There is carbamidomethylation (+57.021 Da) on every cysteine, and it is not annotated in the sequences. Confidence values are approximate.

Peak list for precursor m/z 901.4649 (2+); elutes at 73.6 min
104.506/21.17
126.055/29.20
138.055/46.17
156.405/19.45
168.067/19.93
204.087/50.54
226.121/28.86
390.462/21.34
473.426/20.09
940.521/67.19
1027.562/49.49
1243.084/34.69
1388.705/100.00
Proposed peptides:
1) GPASTPTYSPAPTQPAPR(+6) - 60%
Precursor neutral mass: 1800.915 Da
Fragment annotation: 226.121 [b3]; 940.521 [y9]; 1027.562 [y10]; 1388.705 [y13]

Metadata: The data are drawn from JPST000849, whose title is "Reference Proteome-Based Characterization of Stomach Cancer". The sample analysed here came from Homo sapiens. Gastric cancer cell lysates mixed with a heavy SILAC-labelled reference proteome, digested, peptides fractionated, and fractions analysed by LC-MS/MS on a Q Exactive. Sample conditions: strain: SNU-5; material: cells; health: stomach cancer; fraction: fraction 7. Proteolysis was carried out with trypsin. Recorded with HCD fragmentation (instrument: Q Exactive).